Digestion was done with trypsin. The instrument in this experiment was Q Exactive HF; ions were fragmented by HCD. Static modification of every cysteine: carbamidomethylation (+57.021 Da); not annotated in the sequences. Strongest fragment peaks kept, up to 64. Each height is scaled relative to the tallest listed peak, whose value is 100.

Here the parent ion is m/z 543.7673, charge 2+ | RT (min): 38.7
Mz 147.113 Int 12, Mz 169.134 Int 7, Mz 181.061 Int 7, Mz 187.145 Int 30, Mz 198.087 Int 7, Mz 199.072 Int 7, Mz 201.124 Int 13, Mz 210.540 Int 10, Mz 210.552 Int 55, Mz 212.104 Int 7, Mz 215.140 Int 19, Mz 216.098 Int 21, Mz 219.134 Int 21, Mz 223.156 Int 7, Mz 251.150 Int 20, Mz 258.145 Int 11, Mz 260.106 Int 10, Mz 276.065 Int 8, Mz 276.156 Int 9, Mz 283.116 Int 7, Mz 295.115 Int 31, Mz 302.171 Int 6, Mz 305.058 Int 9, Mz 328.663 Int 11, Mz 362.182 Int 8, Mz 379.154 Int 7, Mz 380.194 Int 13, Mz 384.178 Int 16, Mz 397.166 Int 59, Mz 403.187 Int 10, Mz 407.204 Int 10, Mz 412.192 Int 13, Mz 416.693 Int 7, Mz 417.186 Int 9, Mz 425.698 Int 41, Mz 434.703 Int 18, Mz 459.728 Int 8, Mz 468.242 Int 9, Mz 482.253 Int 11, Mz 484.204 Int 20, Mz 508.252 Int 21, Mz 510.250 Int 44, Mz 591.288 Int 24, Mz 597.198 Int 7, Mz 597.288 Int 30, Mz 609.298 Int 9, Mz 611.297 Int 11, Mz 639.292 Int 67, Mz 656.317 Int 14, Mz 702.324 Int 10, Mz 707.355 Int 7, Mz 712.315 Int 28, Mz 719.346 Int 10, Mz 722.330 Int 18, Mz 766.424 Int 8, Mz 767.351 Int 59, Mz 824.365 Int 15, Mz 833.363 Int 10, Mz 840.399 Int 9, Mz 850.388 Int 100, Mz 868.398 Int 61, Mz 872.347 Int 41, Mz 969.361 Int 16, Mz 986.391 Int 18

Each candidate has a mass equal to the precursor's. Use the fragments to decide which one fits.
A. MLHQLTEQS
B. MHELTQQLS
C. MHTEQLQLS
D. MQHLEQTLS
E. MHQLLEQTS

Answer: D (MQHLEQTLS).

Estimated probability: 0.99
Explained peaks: {"187.15": "internal TL-CO", "201.12": "y2-H2O", "215.14": "internal TL", "219.13": "y2", "223.16": "internal HL-CO", "251.15": "internal HL", "260.11": "b2", "302.17": "y3-H2O", "362.18": "internal HLE-H2O", "379.15": "b3-H2O", "380.19": "internal HLE", "384.18": "b6++", "397.17": "b3", "425.70": "b7-H2O++", "434.70": "b7++", "482.25": "a4", "508.25": "internal QHLE", "510.25": "b4", "611.30": "a5", "639.29": "b5", "767.35": "b6", "840.40": "a7", "850.39": "b7-H2O", "868.40": "b7"}